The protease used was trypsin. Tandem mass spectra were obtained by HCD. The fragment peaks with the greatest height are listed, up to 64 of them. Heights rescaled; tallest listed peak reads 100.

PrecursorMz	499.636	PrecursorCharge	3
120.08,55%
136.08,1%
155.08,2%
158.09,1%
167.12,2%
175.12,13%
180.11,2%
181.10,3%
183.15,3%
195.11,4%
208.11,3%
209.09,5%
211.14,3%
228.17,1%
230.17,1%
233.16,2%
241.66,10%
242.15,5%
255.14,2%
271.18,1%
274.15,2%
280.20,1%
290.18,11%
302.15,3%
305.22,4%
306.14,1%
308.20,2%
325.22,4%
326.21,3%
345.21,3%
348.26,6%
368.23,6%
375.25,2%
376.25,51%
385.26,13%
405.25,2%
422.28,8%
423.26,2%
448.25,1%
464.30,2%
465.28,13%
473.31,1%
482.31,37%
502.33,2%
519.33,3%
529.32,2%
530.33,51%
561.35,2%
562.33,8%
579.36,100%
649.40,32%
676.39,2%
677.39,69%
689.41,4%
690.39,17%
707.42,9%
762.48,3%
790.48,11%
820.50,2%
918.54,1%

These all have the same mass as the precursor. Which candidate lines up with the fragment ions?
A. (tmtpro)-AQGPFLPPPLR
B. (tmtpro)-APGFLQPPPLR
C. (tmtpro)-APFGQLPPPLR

Answer: B, (tmtpro)-APGFLQPPPLR. Count of matched b and y ions: 8 for A, 14 for B and 11 for C.

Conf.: 0.99
Peak assignments:
y5: 579.36
b4: 677.39
imm F: 120.08
b3: 530.33
b1: 376.25
y4: 482.31
a4: 649.40
y6-NH3: 690.39
y3: 385.26
y4-NH3: 465.28
y1: 175.12
b5: 790.48
y5 2+: 290.18
y4 2+: 241.66
y6: 707.42
y5-NH3: 562.33
a1: 348.26
y3-NH3: 368.23
internal-LQ: 242.15
cleaved tag: 305.22
internal-PP: 195.11
a5: 762.48
internal-PGF: 302.15
internal-PL-CO: 183.15
internal-PL: 211.14
y7: 820.50
internal-PP-CO: 167.12
a3: 502.33
internal-PG: 155.08
internal-PPL: 308.20
y4-H2O: 464.30
internal-PPPL: 405.25
b6: 918.54
y2-NH3: 271.18
y1-NH3: 158.09
b2: 473.31